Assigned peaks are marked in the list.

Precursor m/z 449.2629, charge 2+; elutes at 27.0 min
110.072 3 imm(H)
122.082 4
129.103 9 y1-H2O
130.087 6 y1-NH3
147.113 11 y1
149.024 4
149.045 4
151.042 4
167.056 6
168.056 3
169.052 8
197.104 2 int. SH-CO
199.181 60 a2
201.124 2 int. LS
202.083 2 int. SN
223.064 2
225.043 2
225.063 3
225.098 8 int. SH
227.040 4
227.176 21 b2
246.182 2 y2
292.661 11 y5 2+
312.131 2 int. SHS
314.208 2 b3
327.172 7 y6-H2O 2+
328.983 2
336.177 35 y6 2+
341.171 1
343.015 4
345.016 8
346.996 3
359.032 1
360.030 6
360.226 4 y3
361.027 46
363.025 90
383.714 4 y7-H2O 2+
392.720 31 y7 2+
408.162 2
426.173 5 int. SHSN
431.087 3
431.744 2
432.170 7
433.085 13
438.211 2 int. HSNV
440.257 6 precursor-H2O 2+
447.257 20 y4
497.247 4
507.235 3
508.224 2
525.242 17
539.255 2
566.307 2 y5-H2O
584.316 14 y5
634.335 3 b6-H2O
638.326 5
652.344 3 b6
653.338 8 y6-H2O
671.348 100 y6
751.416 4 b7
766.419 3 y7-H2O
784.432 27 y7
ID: ILSHSNVK [high, 99%]
Modified residues: none | Bond coverage: 7 of 7 | Source protein: Guanylate-binding protein 2 (GBP2, P32456) | Precursor neutral mass: 896.511 Da | Order taken from the database: none

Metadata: The sample analysed here came from Homo sapiens. The spectra were recorded with HCD fragmentation.